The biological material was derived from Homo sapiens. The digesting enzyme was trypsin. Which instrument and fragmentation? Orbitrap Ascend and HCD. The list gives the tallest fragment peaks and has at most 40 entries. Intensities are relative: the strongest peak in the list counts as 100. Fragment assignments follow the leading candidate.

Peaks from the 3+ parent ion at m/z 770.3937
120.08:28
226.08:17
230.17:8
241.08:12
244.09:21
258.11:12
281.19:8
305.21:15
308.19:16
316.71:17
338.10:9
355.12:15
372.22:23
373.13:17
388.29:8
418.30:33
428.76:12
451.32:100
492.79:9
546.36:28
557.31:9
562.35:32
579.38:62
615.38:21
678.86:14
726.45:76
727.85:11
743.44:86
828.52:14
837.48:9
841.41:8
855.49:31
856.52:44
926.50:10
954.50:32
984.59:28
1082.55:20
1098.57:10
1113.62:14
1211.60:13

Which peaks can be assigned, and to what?
451.32 -> y1, 579.38 -> y2, 726.45 -> y3, 855.49 -> y4, 1098.57 -> y6, 418.30 -> b1, 546.36 -> b2, 841.41 -> b4, 954.50 -> b5, 1082.55 -> b6, 1211.60 -> b7, 562.35 -> y2-NH3, 837.48 -> y4-H2O, 615.38 -> b3-H3PO4, 743.44 -> b4-H3PO4, 856.52 -> b5-H3PO4, 984.59 -> b6-H3PO4, 1113.62 -> b7-H3PO4, 926.50 -> a5, 226.08 -> internal-EN-H2O, 244.09 -> internal-EN, 258.11 -> internal-QE, 355.12 -> internal-ENE-H2O, 373.13 -> internal-ENE, 120.08 -> F immonium, 305.21 -> intact tag

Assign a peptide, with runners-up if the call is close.
[TMTpro]-LQS[Phospho]QLQENEEFQK[TMTpro] (very high)

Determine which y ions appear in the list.
y1, y2, y3, y4 and y6.